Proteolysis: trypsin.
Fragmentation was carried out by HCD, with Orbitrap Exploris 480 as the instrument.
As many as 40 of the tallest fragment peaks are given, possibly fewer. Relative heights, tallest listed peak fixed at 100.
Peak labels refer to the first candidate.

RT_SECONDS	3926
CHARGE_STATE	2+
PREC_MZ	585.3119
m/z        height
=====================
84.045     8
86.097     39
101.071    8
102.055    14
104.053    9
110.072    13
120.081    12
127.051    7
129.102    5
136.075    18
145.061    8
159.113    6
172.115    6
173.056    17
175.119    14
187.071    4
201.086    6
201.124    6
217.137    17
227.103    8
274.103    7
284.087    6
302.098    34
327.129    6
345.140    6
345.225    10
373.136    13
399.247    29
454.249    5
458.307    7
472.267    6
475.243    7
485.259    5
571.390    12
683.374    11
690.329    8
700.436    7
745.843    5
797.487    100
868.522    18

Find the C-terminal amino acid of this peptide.
R, that is, arginine.

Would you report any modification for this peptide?
Yes. Reportable: deamidation on N1.

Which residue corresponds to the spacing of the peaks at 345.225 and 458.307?
Spacing 113.082 -> leucine or isoleucine (L/I), residue mass 113.084.

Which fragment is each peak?
175.119 [y(1)]; 345.225 [y(3)]; 458.307 [y(4)]; 571.390 [y(5)]; 700.436 [y(6)]; 797.487 [y(7)]; 399.247 [y(7)^2]; 868.522 [y(8)]; 173.056 [b(2)]; 302.098 [b(3)]; 373.136 [b(4)]; 284.087 [b(3)-H2O]; 145.061 [a(2)]; 274.103 [a(3)]; 345.140 [a(4)]; 187.071 [internal-GE]; 201.086 [internal-EA]; 227.103 [internal-PE]; 84.045 [immonium E-H2O]; 86.097 [immonium L/I]; 102.055 [immonium E]

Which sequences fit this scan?
  N(+0.98)GEAPELLGLR, probability 0.98